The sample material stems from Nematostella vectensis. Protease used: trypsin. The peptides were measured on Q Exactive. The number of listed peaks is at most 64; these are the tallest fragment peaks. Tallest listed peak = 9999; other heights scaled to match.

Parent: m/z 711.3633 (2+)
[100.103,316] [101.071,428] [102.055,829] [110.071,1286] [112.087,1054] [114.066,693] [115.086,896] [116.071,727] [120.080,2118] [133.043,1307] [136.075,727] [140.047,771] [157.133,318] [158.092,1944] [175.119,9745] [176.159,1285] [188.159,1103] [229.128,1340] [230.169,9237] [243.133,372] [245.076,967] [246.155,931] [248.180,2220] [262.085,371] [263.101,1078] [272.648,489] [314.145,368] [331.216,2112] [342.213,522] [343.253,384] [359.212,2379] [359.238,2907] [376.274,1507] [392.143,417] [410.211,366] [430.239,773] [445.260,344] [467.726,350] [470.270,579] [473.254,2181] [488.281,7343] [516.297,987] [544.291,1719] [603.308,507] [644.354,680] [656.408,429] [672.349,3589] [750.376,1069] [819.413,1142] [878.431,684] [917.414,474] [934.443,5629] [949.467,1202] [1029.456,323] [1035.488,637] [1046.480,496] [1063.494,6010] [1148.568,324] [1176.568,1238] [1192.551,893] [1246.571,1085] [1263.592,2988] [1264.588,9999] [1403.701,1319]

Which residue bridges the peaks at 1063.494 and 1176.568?
Measured gap 113.074 versus residue mass 113.084: a match to leucine or isoleucine (L/I).

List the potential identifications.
{"(+229.16)-ENAQFDELAR": "99%"}

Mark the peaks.
175.119 y(1), 246.155 y(2), 359.238 y(3), 488.281 y(4), 603.308 y(5), 750.376 y(6), 878.431 y(7), 949.467 y(8), 359.212 b(1), 473.254 b(2), 544.291 b(3), 672.349 b(4), 819.413 b(5), 934.443 b(6), 1063.494 b(7), 1176.568 b(8), 158.092 y(1)-NH3, 229.128 y(2)-NH3, 342.213 y(3)-NH3, 470.270 y(4)-H2O, 917.414 b(6)-NH3, 331.216 a(1), 445.260 a(2), 516.297 a(3), 644.354 a(4), 1035.488 a(7), 1148.568 a(8), 243.133 EL internal, 245.076 DE internal, 263.101 FD internal, 314.145 NAQ internal, 392.143 FDE internal, 101.071 Imm-Q, 102.055 Imm-E, 112.087 Imm-R-NH3, 120.080 Imm-F, 230.169 whole tag

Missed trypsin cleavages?
None.

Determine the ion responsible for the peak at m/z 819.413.
The peak at m/z 819.413 is assigned to b(5), which represents the first 5 residues (ENAQF), charge 1+.